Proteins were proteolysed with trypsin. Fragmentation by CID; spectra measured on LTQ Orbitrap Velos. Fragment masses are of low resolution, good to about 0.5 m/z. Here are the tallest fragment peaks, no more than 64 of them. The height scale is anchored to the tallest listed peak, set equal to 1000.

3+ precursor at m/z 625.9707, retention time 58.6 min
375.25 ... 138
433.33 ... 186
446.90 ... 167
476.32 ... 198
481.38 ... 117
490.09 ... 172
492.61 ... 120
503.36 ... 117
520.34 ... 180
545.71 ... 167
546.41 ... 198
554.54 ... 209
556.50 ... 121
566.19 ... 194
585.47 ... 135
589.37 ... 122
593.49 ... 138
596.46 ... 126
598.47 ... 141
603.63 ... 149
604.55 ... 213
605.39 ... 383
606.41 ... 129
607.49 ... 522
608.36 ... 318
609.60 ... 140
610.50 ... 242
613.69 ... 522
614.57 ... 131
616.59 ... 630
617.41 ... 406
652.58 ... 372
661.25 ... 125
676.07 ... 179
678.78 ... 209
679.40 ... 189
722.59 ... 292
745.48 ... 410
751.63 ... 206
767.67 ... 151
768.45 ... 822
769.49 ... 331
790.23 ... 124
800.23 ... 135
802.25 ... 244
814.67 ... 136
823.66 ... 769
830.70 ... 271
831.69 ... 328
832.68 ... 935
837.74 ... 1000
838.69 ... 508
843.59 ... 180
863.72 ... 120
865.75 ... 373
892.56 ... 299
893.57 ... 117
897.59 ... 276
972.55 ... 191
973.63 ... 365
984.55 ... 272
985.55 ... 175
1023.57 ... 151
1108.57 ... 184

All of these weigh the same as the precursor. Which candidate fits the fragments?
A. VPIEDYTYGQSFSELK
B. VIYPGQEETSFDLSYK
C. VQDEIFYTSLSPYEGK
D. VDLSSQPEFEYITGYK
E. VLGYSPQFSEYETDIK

Chosen: E (VLGYSPQFSEYETDIK). Count of matched b and y ions: 3 for A, 3 for B, 3 for C, 1 for D and 17 for E.

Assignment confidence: confident, 99%
Peak identities: {"y14²⁺": 832.68, "y6": 768.45, "b7": 745.48, "y5": 605.39, "b15²⁺": 865.75, "y6 isotope": 769.49, "b8": 892.56, "y12²⁺": 722.59, "y7": 897.59, "y8": 984.55, "b13²⁺": 751.63, "y4": 476.32, "b4": 433.33, "b10": 1108.57, "b5": 520.34, "y8 isotope": 985.55, "b8²⁺": 446.90, "y3": 375.25, "y5 isotope": 606.41, "a6": 589.37, "b8 isotope": 893.57}